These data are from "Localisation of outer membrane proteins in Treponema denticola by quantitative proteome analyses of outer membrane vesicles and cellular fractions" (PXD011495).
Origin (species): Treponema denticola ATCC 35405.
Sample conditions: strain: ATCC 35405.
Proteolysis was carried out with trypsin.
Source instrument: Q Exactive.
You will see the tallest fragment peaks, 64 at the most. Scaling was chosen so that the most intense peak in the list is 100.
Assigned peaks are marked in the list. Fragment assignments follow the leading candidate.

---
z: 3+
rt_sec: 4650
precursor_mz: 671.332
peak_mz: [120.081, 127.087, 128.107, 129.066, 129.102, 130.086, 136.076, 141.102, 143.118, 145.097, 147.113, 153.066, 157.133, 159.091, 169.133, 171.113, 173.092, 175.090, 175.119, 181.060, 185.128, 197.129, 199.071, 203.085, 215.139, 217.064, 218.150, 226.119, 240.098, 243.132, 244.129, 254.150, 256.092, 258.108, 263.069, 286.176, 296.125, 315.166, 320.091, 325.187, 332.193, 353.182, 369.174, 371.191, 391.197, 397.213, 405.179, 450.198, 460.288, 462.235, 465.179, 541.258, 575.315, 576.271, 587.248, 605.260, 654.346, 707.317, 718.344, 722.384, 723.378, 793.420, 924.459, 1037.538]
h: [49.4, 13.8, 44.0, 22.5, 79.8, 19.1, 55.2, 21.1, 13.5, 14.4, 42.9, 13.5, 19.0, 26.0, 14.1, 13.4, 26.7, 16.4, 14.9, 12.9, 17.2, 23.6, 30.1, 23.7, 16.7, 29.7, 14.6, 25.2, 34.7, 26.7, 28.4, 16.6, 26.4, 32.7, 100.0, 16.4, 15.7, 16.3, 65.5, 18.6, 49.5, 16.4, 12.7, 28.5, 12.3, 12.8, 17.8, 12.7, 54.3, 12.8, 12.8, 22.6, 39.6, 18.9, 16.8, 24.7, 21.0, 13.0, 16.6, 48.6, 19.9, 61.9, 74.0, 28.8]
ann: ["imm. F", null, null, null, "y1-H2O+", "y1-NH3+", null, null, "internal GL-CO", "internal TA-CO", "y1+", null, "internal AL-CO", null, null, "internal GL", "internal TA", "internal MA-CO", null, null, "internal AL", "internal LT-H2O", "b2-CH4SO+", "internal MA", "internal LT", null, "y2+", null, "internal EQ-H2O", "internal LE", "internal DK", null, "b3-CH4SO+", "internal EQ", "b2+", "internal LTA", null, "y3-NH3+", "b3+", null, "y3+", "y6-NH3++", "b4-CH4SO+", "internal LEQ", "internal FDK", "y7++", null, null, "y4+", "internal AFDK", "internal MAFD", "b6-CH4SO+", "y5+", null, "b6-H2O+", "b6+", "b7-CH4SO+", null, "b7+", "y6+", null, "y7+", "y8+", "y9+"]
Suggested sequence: M(ox)DGLTALEQIMAFDKNAK, 99%
Elemental formula: C86H142N22O29S2
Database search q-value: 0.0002
Species: Treponema denticola
Measured neutral mass: 2010.974 Da
Order taken from the database: M1-D2, L4-A6, E8-Q9